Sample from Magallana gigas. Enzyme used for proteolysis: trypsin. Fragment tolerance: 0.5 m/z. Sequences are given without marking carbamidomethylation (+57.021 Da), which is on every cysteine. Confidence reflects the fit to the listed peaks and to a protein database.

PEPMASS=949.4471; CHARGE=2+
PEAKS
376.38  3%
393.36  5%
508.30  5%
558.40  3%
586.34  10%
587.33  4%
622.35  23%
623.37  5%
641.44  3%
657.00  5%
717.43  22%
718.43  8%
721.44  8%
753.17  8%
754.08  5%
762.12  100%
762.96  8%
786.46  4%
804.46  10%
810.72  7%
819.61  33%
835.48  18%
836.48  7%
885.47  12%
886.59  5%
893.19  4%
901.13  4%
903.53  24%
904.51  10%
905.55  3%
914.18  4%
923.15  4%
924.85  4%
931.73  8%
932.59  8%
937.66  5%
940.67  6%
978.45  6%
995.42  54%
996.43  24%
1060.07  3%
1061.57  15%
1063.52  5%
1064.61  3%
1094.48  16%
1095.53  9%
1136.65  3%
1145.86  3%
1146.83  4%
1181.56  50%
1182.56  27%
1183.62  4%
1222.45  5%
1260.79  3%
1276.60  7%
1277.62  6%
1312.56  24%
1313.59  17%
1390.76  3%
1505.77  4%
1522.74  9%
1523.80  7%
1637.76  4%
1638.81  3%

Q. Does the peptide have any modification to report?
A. No reportable modification.

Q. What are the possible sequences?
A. IFDPIMSVCNVNDAFR
P(correct): 0.99

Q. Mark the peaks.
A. 393.36 y3; 508.30 y4; 622.35 y5; 721.44 y6; 835.48 y7; 995.42 y8; 1094.48 y9; 1181.56 y10; 1312.56 y11; 657.00 y11^2; 1522.74 y13; 762.12 y13^2; 1637.76 y14; 819.61 y14^2; 893.19 y15^2; 586.34 b5; 717.43 b6; 804.46 b7; 903.53 b8; 1063.52 b9; 1276.60 b11; 1390.76 b12; 978.45 y8-NH3; 786.46 b7-H2O; 885.47 b8-H2O; 558.40 a5; 940.67 p-H2O^2; 587.33 b5 M+1; 623.37 y5 M+1; 718.43 b6 M+1; 836.48 y7 M+1; 886.59 b8-H2O M+1; 904.51 b8 M+1; 996.43 y8 M+1; 1064.61 b9 M+1; 1095.53 y9 M+1; 1182.56 y10 M+1; 1277.62 b11 M+1; 1313.59 y11 M+1; 1523.80 y13 M+1; 1638.81 y14 M+1

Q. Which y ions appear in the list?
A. y3, y4, y5, y6, y7, y8, y9, y10, y11, y13, y14 and y15.

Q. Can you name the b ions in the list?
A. b5, b6, b7, b8, b9, b11 and b12.